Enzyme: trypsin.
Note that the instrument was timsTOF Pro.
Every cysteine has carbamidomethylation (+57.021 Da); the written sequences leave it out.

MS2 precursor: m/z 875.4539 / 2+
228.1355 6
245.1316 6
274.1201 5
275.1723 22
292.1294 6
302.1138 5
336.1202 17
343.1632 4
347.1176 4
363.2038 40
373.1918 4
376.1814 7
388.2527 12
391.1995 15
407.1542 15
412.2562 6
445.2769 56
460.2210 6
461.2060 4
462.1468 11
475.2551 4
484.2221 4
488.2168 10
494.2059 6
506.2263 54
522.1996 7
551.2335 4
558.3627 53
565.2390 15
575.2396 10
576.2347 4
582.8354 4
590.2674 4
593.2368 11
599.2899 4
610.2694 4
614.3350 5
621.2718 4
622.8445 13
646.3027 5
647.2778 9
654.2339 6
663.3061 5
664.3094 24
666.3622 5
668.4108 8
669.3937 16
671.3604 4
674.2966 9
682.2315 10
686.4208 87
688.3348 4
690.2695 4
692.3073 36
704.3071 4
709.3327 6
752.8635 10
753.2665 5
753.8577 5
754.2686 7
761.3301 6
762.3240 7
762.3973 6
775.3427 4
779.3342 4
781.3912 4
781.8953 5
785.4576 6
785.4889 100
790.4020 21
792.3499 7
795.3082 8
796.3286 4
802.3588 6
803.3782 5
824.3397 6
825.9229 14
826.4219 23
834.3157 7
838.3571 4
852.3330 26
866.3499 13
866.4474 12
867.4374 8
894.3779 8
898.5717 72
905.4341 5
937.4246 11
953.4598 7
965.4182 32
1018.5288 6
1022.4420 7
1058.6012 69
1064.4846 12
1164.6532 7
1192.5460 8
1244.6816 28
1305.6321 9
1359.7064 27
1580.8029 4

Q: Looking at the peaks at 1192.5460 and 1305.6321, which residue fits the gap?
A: The residue matching the gap of 113.0861 is leucine or isoleucine (L/I), residue mass 113.0841.

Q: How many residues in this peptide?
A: 16 residues in total.

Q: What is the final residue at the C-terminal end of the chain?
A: Lysine [K].

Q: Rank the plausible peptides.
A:
#1 VAGYDWCIVQLGLAGK, 0.99

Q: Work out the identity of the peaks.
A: y3 +AGK = 275.17, y4 +L = 388.25, y5 +G = 445.28, y6 +L = 558.36, y7 +Q = 686.42, y8 +V = 785.49, y9 +I = 898.57, y10 +C = 1058.60, y11 +W = 1244.68, y11^2 = 622.84, y12 +D = 1359.71, y14^2 +GY = 790.40, y15^2 +A = 825.92, b3 +VAG = 228.14, b4 +Y = 391.20, b5 +D = 506.23, b6 +W = 692.31, b7 +C = 852.33, b8 +I = 965.42, b9 +V = 1064.48, b10 +Q = 1192.55, b11 +L = 1305.63, y7-NH3 = 669.39, y11-NH3^2 = 614.34, y12-H2O^2 = 671.36, y14-H2O^2 = 781.39, y14-NH3^2 = 781.90, b4-H2O = 373.19, b5-H2O = 488.22, b6-H2O = 674.30, b7-H2O = 834.32, a4 = 363.20, a6 = 664.31, a7 = 824.34, a8 = 937.42, parent-H2O^2 = 866.45, internal CI = 274.12, internal AGY = 292.13, internal DW = 302.11, internal GYD = 336.12, internal WC = 347.12, internal AGYD = 407.15, internal QLGL = 412.26, internal DWC = 462.15, internal GYDW = 522.20, y15^2 isotope = 826.42

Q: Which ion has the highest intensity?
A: The peak at m/z 785.4889 is assigned to y8, which represents the last 8 residues (VQLGLAGK), charge 1+.

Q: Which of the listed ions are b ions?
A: b3, b4, b5, b6, b7, b8, b9, b10 and b11.